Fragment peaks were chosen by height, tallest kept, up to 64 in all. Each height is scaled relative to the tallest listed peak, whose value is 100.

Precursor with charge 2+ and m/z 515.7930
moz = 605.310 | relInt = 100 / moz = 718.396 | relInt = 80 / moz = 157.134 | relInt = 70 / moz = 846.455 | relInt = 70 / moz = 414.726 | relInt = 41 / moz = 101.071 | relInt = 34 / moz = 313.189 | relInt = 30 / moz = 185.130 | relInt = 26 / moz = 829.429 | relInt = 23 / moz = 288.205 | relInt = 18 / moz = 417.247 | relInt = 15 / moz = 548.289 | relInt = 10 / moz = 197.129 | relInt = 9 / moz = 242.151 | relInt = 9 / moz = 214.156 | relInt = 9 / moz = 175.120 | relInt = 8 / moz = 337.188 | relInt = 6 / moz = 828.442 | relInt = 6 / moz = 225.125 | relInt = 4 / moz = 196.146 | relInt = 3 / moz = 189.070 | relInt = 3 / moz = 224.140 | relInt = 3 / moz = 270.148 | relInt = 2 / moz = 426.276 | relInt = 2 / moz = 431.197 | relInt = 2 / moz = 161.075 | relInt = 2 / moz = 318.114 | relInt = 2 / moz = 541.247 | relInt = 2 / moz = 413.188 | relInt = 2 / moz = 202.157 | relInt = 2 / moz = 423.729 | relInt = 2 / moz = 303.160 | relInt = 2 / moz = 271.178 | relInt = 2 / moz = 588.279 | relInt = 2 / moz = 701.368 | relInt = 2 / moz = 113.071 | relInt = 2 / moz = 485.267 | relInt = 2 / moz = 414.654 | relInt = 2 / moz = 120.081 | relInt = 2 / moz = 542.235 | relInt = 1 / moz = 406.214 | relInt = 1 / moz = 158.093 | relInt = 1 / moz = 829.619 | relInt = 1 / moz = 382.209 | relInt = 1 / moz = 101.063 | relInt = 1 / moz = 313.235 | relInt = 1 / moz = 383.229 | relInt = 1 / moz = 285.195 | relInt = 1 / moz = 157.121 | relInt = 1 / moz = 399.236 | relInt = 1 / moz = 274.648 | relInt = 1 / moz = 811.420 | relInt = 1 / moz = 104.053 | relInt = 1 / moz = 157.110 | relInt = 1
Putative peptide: AIQLGMELR, probability 0.99
Error: +7.1 ppm; Matched intensity: 92%; Backbone bonds with an ion: 7 of 8; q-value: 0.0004
Peak identities: 101.07: Q immonium | 104.05: M immonium | 157.11: y(1)-18 | 157.13: a(2) | 158.09: y(1)-17 | 161.08: internal GM-28 | 175.12: y(1) | 185.13: b(2) | 189.07: internal GM | 214.16: internal IQ-28 | 242.15: internal IQ | 271.18: y(2)-17 | 274.65: y(4)(2+) | 285.20: a(3) | 288.21: y(2) | 303.16: y(5)(2+) | 313.19: b(3) | 318.11: internal GME | 399.24: y(3)-18 | 414.73: y(7)-18(2+) | 417.25: y(3) | 423.73: y(7)(2+) | 426.28: b(4) | 431.20: internal LGME | 548.29: y(4) | 588.28: y(5)-17 | 605.31: y(5) | 701.37: y(6)-17 | 718.40: y(6) | 828.44: y(7)-18 | 829.43: y(7)-17 | 846.46: y(7)

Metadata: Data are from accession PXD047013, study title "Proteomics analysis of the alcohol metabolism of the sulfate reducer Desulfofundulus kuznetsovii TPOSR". In terms of species, the sample is from Desulfofundulus sp. TPOSR. Sample conditions: strain: TPOSR (DSM 110707); genome: GCF_011393055.1; material: cells; treatment: methanol (20 mM) as electron donor; time: mid-exponential phase. enzyme=trypsin. Data were collected with HCD fragmentation on Orbitrap Exploris 480.